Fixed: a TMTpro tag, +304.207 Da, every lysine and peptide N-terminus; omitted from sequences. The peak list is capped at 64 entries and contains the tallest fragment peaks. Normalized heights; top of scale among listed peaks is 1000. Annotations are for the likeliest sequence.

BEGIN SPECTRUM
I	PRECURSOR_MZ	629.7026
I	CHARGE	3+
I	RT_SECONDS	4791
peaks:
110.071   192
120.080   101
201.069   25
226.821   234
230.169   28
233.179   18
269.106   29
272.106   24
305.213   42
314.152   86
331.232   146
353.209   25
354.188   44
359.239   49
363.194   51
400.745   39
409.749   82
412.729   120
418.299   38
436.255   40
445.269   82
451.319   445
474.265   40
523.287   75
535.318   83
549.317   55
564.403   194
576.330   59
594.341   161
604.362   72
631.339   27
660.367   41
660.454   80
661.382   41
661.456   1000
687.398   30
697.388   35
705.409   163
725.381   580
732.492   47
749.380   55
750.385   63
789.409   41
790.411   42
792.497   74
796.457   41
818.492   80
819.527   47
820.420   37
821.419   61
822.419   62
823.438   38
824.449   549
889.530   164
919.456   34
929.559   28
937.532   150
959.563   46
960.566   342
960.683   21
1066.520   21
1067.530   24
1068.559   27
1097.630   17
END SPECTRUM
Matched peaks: 451.319 [y1 +K], 564.403 [y2 +L], 661.456 [y3 +P], 331.232 [y3 2+], 732.492 [y4 +A], 819.527 [y5 +S], 594.341 [b3 +STT], 725.381 [b4 +M], 824.449 [b5 +V], 937.532 [b6 +L], 576.330 [b3-H2O], 697.388 [a4], 796.457 [a5], 305.213 [tag ion]
Peptide: STTMVLMSAPLK
Confidence in the match: firm, 99%
Lower-ranked matches: n/a
Molecular formula: C71[13C]14H149N15[15N]4O23S2
Error: -0.3 ppm
Bond coverage: 9 of 11
Protein: D-alanyl-D-alanine carboxypeptidase (Bd3459, Q6MHT0)
Taxon: Bdellovibrio bacteriovorus
Neutral mass: 1886.086 Da
Residues the ladder does not order: S1-T3
Probable second peptide in the scan: LADTIAAHMPLK (3+, m/z 630.38): 604.362 [b3], 705.409 [b4], 792.497 [y4], 818.492 [b5], 889.530 [b6], 929.559 [y5], 960.566 [b7], 1097.630 [b8]

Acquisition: Species: Bdellovibrio bacteriovorus HD100. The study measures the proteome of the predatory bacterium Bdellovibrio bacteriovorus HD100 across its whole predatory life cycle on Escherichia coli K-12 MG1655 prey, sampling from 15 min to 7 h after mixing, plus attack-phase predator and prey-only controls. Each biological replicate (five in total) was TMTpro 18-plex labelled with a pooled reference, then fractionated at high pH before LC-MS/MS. Sample conditions: strain: HD100 and K-12 MG1655; material: cell pellet; genotype: wild type; medium: Ca/HEPES buffer. Peptides were produced with trypsin as the protease. Spectrometer: Orbitrap Fusion Lumos.